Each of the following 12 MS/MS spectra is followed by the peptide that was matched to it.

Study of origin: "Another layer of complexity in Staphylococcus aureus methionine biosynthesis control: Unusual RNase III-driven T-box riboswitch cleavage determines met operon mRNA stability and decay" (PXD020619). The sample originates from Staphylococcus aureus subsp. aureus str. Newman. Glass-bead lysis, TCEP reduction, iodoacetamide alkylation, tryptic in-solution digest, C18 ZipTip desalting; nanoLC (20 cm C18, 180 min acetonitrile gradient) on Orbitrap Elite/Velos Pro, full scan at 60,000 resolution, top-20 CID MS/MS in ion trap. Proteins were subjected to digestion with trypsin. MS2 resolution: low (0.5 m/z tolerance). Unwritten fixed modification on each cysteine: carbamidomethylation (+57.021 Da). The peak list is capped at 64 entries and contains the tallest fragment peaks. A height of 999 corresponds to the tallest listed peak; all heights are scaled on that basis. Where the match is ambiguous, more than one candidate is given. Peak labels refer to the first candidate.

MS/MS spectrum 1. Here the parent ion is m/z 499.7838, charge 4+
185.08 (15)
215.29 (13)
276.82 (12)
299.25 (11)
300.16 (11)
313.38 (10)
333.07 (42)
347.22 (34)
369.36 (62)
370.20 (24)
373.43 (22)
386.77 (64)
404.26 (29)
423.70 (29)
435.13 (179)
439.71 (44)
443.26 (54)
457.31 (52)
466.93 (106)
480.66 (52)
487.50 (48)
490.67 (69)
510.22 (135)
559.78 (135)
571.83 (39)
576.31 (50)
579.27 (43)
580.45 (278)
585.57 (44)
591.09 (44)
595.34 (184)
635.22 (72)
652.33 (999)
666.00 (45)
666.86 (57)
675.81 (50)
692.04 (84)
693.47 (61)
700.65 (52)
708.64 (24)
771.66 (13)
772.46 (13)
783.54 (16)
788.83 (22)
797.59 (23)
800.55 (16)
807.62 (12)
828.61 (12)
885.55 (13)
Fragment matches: 510.22 y9(2+) | 559.78 y10(2+) | 595.34 y11(2+) | 652.33 y12(2+) | 580.45 b5 | 693.47 b6 | 347.22 b6(2+) | 404.26 b7(2+) | 487.50 y4-H2O
Hits:
  NK(+8.01)TDLINAVAEQADLTK(+8.01)K(+8.01) 90%
Measured neutral mass: 1995.106 Da

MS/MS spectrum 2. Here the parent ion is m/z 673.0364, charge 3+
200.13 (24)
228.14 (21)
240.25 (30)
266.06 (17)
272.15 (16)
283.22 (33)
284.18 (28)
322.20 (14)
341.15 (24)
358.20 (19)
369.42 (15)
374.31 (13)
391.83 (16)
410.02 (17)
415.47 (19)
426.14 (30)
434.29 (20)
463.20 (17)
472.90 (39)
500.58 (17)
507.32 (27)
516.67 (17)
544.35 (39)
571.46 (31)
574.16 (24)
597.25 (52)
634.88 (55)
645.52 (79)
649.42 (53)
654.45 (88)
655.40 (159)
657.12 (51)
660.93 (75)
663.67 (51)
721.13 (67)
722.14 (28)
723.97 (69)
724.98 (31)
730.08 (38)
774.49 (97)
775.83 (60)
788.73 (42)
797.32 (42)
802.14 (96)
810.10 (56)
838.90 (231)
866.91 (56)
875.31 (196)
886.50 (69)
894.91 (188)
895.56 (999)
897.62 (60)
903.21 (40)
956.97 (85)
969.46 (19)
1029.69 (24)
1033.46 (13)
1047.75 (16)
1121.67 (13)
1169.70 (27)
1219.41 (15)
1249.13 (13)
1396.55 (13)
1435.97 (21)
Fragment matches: 507.32 y4 | 723.97 y12(2+) | 774.49 y13(2+) | 838.90 y14(2+) | 895.56 y15(2+) | 228.14 b2 | 341.15 b3 | 571.46 b5 | 886.50 y15-H2O(2+) | 200.13 a2
Hits:
  NIIETIEETLIIQQHGR(+10.01) 90%
Measured neutral mass: 2016.087 Da

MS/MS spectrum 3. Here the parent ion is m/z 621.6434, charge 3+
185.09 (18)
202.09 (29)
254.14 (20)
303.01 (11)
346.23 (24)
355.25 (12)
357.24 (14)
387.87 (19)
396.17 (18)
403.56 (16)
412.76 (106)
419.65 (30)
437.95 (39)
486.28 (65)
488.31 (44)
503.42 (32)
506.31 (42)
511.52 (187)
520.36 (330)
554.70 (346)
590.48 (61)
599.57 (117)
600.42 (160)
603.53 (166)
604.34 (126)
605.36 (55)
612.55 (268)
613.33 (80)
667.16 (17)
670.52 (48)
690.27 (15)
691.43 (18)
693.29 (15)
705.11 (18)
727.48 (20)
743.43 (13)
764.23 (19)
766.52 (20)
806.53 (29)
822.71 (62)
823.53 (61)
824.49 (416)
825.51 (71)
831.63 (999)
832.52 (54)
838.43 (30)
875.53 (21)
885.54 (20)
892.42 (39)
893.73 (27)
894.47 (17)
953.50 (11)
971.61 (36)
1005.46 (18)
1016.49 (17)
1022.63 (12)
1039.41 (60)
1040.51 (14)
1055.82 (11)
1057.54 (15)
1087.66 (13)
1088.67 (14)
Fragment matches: 670.52 y6 | 824.49 y8 | 412.76 y8(2+) | 971.61 y9 | 486.28 y9(2+) | 831.63 y16(2+) | 554.70 y16(3+) | 202.09 b2 | 892.42 b9 | 1039.41 b10 | 520.36 b10(2+) | 806.53 y8-H2O | 506.31 b5-NH3 | 437.95 b9-H2O(2+) | 511.52 b10-H2O(2+) | 825.51 y8+i | 1040.51 b10+i
Hits:
  SNPSHIGAQM(+15.99)PGSVTEVK(+8.01) 99%
Measured neutral mass: 1861.908 Da

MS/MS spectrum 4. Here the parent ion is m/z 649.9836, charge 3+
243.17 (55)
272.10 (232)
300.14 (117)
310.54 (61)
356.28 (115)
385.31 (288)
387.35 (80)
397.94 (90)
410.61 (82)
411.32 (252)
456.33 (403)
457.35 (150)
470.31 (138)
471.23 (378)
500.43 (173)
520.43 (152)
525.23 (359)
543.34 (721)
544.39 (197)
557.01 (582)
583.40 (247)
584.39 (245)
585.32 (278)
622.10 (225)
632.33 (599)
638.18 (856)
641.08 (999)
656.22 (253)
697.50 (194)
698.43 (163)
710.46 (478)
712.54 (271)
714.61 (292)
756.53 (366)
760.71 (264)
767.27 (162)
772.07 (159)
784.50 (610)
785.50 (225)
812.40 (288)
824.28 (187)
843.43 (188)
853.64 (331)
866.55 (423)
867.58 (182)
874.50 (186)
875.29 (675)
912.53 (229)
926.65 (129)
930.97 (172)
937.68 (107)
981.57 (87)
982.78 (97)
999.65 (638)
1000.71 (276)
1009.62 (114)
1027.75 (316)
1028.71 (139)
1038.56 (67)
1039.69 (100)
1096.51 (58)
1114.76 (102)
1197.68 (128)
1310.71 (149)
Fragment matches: 411.32 y3 | 525.23 y4 | 638.18 y5 | 866.55 y7 | 874.50 y15(2+) | 387.35 b4 | 1197.68 b11 | 1310.71 b12 | 656.22 b12(2+) | 712.54 b13(2+) | 470.31 b5-H2O | 583.40 b6-H2O | 867.58 y7+i
Hits:
  ISEGTICYTGDILNPER(+10.01) 90%
Measured neutral mass: 1946.929 Da

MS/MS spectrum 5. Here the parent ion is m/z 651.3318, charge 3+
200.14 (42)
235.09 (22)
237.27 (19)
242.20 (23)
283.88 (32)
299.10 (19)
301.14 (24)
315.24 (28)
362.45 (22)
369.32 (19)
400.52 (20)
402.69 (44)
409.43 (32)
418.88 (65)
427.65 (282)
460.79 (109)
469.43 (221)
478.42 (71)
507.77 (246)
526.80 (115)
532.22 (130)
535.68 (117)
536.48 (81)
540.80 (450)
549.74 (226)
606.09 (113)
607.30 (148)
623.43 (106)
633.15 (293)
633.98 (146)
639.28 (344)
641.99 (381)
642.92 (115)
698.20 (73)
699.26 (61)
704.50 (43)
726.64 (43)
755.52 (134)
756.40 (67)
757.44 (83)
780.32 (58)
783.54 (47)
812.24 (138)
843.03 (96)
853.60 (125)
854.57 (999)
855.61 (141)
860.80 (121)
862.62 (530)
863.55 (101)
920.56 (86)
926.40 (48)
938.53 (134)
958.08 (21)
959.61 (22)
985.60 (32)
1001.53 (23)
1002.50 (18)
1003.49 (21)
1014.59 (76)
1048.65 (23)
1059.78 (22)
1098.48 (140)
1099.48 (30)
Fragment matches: 369.32 y3 | 757.44 y7 | 854.57 y8 | 1014.59 y9 | 507.77 y9(2+) | 242.20 b2 | 780.32 b7 | 938.53 b9 | 1098.48 b10 | 641.99 b12(2+) | 843.03 b16(2+) | 532.22 b5-NH3 | 460.79 b9-H2O(2+) | 540.80 b10-H2O(2+) | 783.54 b15-H2O(2+) | 855.61 y8+i | 1099.48 b10+i
Hits:
  LQLHGACGTCPSSTITLK(+8.01) 99%
Measured neutral mass: 1950.974 Da

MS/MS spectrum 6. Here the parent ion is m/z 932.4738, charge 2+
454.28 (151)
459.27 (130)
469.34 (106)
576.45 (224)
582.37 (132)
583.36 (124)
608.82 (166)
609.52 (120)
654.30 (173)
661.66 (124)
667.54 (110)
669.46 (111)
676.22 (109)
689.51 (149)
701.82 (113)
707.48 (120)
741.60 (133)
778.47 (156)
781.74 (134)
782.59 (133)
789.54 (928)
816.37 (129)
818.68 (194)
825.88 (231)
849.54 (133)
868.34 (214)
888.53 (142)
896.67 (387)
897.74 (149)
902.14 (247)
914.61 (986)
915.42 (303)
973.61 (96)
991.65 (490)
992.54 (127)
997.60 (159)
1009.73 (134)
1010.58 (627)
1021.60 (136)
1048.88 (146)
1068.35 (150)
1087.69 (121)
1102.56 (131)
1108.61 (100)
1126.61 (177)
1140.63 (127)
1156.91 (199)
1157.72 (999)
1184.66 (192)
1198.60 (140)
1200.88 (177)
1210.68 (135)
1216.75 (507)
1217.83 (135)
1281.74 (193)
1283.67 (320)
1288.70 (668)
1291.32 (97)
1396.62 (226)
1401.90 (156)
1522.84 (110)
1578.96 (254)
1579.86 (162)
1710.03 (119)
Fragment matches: 454.28 y4 | 583.36 y5 | 896.67 y8 | 1010.58 y9 | 1157.72 y10 | 1288.70 y11 | 1401.90 y12 | 576.45 b5 | 707.48 b6 | 1210.68 b10 | 1281.74 b11 | 1710.03 b15 | 1140.63 y10-NH3 | 689.51 b6-H2O | 1522.84 b13-NH3 | 897.74 y8+i
Hits:
  ITTFLMFNNQAEEAVK(+8.01) 99%
Measured neutral mass: 1862.933 Da

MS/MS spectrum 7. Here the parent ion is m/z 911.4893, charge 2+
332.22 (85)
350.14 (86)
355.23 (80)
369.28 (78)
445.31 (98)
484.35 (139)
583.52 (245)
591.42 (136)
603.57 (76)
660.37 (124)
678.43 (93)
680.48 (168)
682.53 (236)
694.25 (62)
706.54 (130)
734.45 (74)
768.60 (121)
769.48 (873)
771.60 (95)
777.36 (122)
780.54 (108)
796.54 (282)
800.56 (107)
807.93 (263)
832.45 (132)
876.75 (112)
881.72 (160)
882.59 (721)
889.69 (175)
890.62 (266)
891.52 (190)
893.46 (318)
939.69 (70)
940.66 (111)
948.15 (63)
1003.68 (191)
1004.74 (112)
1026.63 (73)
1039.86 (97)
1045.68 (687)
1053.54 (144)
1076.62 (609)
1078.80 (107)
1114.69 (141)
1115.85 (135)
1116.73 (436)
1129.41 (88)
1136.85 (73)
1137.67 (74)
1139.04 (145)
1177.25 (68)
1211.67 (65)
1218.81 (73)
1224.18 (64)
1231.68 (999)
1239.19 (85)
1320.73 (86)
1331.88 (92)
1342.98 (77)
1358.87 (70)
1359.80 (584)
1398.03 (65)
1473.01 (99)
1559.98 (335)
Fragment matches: 355.23 y3 | 484.35 y4 | 583.52 y5 | 682.53 y6 | 769.48 y7 | 882.59 y8 | 1045.68 y9 | 1116.73 y10 | 1231.68 y11 | 1359.80 y12 | 680.48 y12(2+) | 1473.01 y13 | 1559.98 y14 | 780.54 y14(2+) | 350.14 b3 | 591.42 b5 | 706.54 b6 | 777.36 b7 | 940.66 b8 | 1053.54 b9 | 771.60 y14-H2O(2+) | 332.22 b3-H2O | 445.31 b4-H2O | 1320.73 b12-H2O | 678.43 a6 | 1211.67 a11
Hits:
  YVSLQDAYLSVVESLK(+8.01) 99%
Measured neutral mass: 1820.964 Da

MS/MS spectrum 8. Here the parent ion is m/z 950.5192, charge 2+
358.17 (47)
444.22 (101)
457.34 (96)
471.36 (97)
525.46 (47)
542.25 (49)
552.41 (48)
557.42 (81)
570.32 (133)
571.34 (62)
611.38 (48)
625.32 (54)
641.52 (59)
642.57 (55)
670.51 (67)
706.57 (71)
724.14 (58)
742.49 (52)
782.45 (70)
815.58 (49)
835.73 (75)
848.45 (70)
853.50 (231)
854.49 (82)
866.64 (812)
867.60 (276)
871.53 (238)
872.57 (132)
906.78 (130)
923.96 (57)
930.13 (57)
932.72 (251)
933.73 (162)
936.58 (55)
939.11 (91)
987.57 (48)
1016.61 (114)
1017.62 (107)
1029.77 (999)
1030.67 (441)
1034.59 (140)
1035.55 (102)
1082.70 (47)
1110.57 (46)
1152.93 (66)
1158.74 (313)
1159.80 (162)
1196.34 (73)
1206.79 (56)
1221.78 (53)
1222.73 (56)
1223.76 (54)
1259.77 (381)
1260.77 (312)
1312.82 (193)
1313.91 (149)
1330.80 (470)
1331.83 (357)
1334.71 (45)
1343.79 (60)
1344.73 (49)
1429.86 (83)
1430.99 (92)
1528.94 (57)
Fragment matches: 444.22 y4 | 557.42 y5 | 670.51 y6 | 866.64 y8 | 1029.77 y9 | 1158.74 y10 | 1259.77 y11 | 1330.80 y12 | 1429.86 y13 | 358.17 b3 | 471.36 b4 | 570.32 b5 | 641.52 b6 | 742.49 b7 | 871.53 b8 | 1034.59 b9 | 1343.79 b12 | 1312.82 y12-H2O | 706.57 y13-H2O(2+) | 552.41 b5-H2O | 853.50 b8-H2O | 1016.61 b9-H2O | 571.34 b5+i | 854.49 b8-H2O+i | 867.60 y8+i | 872.57 b8+i | 1030.67 y9+i | 1035.55 b9+i | 1159.80 y10+i | 1260.77 y11+i | 1313.91 y12-H2O+i | 1331.83 y12+i | 1344.73 b12+i | 1430.99 y13+i
Hits:
  LDELVATEYPVLLATSR(+10.01) 99%
Measured neutral mass: 1899.024 Da

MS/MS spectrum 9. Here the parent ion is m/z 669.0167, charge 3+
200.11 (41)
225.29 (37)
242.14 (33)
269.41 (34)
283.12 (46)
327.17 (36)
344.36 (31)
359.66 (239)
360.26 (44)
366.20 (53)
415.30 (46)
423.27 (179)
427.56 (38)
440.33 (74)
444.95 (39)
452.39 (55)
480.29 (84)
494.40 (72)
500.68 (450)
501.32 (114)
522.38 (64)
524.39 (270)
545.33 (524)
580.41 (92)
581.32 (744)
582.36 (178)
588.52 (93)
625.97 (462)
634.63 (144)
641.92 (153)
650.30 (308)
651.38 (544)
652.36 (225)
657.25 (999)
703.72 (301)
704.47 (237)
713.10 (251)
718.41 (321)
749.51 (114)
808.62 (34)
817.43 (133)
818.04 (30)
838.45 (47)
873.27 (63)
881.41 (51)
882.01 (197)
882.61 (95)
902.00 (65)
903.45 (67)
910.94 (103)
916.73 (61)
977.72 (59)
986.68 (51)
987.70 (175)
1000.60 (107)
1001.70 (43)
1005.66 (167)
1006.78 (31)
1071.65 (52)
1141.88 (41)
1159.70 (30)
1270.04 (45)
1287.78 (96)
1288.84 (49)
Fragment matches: 524.39 y4 | 581.32 y5 | 718.41 y6 | 903.45 y8 | 452.39 y8(2+) | 1000.60 y9 | 1071.65 y10 | 749.51 y13(2+) | 817.43 y14(2+) | 545.33 y14(3+) | 882.01 y15(2+) | 588.52 y15(3+) | 1005.66 b8 | 1159.70 b10 | 580.41 b10(2+) | 1287.78 b11 | 713.10 b12(2+) | 910.94 b16(2+) | 225.29 b2-H2O | 987.70 b8-H2O | 902.00 b16-H2O(2+) | 344.36 a3 | 480.29 a4 | 582.36 y5+i | 1001.70 y9+i | 1006.78 b8+i | 1288.84 b11+i
Hits:
  ELEK(+8.01)R(+10.01)PYAPGQHGPNQR(+10.01) 99%
Measured neutral mass: 2004.028 Da

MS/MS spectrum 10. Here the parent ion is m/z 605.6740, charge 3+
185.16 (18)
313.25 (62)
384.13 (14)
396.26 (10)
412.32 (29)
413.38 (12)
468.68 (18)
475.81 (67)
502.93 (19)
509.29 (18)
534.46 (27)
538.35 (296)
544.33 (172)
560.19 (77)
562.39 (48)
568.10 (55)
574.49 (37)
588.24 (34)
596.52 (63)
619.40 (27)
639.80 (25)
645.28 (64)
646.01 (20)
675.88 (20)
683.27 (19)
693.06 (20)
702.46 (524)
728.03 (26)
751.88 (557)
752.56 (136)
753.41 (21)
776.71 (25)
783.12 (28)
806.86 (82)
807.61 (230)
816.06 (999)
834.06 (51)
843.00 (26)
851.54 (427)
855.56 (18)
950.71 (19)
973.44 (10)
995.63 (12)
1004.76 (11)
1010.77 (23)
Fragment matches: 560.19 y9(2+) | 645.28 y11(2+) | 702.46 y12(2+) | 751.88 y13(2+) | 816.06 y14(2+) | 544.33 y14(3+) | 851.54 y15(2+) | 568.10 y15(3+) | 313.25 b3 | 412.32 b4 | 806.86 y14-H2O(2+) | 538.35 y14-H2O(3+)
Hits:
  IAQVNAVDLDEVLNR(+10.01)K(+8.01) 99%
Measured neutral mass: 1814.000 Da

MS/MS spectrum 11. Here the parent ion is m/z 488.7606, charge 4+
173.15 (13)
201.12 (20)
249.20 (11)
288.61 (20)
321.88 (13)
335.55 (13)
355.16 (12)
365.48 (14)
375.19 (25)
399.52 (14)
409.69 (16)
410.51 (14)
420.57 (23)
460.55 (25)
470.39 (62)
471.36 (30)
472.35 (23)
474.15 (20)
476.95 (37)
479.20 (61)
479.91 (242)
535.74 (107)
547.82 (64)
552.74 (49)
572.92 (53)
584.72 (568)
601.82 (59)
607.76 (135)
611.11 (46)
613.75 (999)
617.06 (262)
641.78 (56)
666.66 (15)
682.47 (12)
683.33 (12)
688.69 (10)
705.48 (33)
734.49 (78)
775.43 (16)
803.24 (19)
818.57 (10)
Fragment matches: 705.48 y6 | 547.82 y9(2+) | 641.78 y11(2+) | 734.49 y13(2+) | 535.74 y14(3+) | 584.72 y15(3+) | 613.75 y16(3+) | 201.12 b2 | 607.76 y16-H2O(3+)
Hits:
  LSFHGQSTIYLEGNNK(+8.01)K(+8.01) 99%
Measured neutral mass: 1951.013 Da

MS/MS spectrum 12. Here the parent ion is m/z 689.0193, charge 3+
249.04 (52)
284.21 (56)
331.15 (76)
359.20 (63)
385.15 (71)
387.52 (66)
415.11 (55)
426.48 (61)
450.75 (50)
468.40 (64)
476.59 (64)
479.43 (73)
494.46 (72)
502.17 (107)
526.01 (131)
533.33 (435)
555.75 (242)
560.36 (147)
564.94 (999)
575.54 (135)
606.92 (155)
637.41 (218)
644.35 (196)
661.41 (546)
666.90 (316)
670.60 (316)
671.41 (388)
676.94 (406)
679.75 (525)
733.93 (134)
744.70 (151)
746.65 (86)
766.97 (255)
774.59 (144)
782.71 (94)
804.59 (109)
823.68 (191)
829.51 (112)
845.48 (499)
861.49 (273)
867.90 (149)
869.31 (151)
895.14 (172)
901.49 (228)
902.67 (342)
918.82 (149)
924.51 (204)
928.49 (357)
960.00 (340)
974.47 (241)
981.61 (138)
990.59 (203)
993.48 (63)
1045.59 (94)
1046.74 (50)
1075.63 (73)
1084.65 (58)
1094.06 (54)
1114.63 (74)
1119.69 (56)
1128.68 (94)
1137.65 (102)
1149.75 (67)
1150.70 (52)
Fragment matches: 533.33 y5 | 661.41 y6 | 774.59 y7 | 861.49 y8 | 990.59 y9 | 1137.65 y10 | 869.31 y17(2+) | 829.51 b9 | 928.49 b10 | 1075.63 b11 | 766.97 b15(2+) | 867.90 b17(2+) | 924.51 b18(2+) | 960.00 b19(2+) | 644.35 y6-NH3 | 1119.69 y10-H2O | 560.36 y10-H2O(2+) | 637.41 b13-H2O(2+)
Hits:
  KEAGSAVDAVFESIQN(+0.98)SLAK 90%
Measured neutral mass: 2064.036 Da